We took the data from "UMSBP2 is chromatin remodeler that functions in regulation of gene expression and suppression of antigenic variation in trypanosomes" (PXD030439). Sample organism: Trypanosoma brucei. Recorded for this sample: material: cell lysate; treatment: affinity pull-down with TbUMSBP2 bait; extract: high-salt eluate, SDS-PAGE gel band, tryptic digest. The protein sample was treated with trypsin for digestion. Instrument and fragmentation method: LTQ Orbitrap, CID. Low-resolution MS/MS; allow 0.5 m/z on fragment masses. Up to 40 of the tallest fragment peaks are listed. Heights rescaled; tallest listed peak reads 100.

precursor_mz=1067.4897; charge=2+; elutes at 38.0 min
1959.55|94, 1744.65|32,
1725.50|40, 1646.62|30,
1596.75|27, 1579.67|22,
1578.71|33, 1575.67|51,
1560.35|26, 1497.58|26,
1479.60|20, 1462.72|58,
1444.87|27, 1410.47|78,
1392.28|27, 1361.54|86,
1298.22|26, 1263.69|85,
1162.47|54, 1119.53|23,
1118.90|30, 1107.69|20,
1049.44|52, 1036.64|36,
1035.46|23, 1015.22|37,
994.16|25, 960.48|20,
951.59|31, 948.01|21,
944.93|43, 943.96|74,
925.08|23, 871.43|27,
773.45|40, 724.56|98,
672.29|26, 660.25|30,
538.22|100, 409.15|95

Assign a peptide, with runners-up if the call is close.
DVAMAALTNQFTM[Oxidation]SVESM[Oxidation]R
Confidence: 0.99

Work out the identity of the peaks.
409.15 (y3 +SM[Oxidation]R), 538.22 (y4 +E), 724.56 (y6 +SV), 871.43 (y7 +M[Oxidation]), 1119.53 (y9 +FT), 1361.54 (y11 +NQ), 1462.72 (y12 +T), 1575.67 (y13 +L), 1646.62 (y14 +A), 925.08 (y16++ +MA), 960.48 (y17++ +A), 672.29 (b7), 773.45 (b8 +T), 1015.22 (b10 +NQ), 1162.47 (b11 +F), 1263.69 (b12 +T), 1410.47 (b13 +M[Oxidation]), 1497.58 (b14 +S), 1596.75 (b15 +V), 1725.50 (b16 +E), 1479.60 (b14-H2O), 1578.71 (b15-H2O)

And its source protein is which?
Phosphotransferase (Tb10.70.5800, Q38C41), residues 28 to 46; number of other genes with the same peptide: 1.

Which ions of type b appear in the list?
b7, b8, b10, b11, b12, b13, b14, b15 and b16.

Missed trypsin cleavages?
The peptide contains none.

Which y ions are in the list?
y3, y4, y6, y7, y9, y11, y12, y13, y14, y16 and y17.